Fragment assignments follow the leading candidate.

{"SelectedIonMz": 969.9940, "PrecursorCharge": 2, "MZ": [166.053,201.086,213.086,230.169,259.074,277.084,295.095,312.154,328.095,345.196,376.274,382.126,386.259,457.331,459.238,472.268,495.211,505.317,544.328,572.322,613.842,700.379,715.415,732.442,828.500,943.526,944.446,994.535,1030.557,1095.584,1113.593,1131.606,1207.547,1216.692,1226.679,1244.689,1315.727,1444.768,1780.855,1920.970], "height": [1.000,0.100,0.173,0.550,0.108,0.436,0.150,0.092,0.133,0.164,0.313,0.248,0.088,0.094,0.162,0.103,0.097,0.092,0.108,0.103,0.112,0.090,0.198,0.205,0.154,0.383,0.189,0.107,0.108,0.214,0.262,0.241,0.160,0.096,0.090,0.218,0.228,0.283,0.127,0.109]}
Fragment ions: {"y1": 166.053, "y2": 295.095, "y3": 382.126, "y4": 495.211, "b2": 457.331, "b4": 715.415, "b5": 828.500, "b6": 943.526, "b7": 1030.557, "b8": 1131.606, "b9": 1244.689, "b10": 1315.727, "b11": 1444.768, "y2-H2O": 277.084, "b8-H2O": 1113.593, "b9-H2O": 1226.679, "b9-H2O^2": 613.842, "a9": 1216.692, "int AE": 201.086, "intact tag": 230.169}
Best hit: VK[TMT6plex]EELDSTLAELSEM[Oxidation] (99%)
Monoisotopic mass: 1937.9706 Da
Matched intensity: 64%
Protein: Tropomyosin (NEMVEDRAFT_v1g237239, Q6S5G5)
Protein positions: 228-242
Species: Nematostella vectensis

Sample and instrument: Sample: Nematostella vectensis. Proteins were subjected to digestion with trypsin. MS/MS acquired on Q Exactive.